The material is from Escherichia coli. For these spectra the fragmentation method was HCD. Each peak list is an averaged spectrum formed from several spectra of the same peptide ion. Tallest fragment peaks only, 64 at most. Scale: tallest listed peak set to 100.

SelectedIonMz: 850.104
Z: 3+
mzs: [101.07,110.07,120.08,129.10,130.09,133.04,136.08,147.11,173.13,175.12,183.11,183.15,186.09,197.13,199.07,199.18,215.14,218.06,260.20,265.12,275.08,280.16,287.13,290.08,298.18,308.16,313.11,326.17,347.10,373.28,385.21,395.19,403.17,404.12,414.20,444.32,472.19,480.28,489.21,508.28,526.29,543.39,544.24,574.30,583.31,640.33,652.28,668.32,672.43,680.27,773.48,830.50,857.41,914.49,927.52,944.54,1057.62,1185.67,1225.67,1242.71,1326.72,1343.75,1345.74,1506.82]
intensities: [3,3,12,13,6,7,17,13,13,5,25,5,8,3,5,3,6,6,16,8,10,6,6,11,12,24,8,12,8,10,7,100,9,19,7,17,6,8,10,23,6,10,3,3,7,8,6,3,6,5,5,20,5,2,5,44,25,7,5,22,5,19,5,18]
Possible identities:
  Q(pyro)TISLGGC(cam)EIYTGQLNGTEVALLK	high
Molecular formula: C111H182N28O38S
Intensity explained: 79%
Cleavages seen: 18 of 23
Protein: 5'-methylthioadenosine/S-adenosylhomocysteine nucleosidase (mtnN, P0AF12)
Residues: 24-47
Protein's organism: Escherichia coli
Stretches of unproven order: Q1-I3, S4-L5, C8-I10
Fragment ions: 147.11: y1 +K, 260.20: y2 +L, 373.28: y3 +L, 444.32: y4 +A, 543.39: y5 +V, 672.43: y6 +E, 773.48: y7 +T, 830.50: y8 +G, 944.54: y9 +N, 1057.62: y10 +L, 1185.67: y11 +Q, 1242.71: y12 +G, 1343.75: y13 +T, 1506.82: y14 +Y, 326.17: b3 +Q(pyro)TI, 526.29: b5 +SL, 583.31: b6 +G, 640.33: b7 +G, 129.10: y1-H2O, 130.09: y1-NH3, 927.52: y9-NH3, 1225.67: y12-NH3, 1326.72: y13-NH3, 308.16: b3-H2O, 395.19: b4-H2O, 508.28: b5-H2O, 298.18: a3, 186.09: int(GQ), 197.13: int(TI-H2O), 215.14: int(TI), 218.06: int(GC(cam)), 265.12: int(YT), 275.08: int(GGC(cam)), 287.13: int(TGQ), 290.08: int(C(cam)E), 347.10: int(GC(cam)E), 403.17: int(C(cam)EI), 404.12: int(GGC(cam)E), 101.07: imm Q, 133.04: imm C(cam), 136.08: imm Y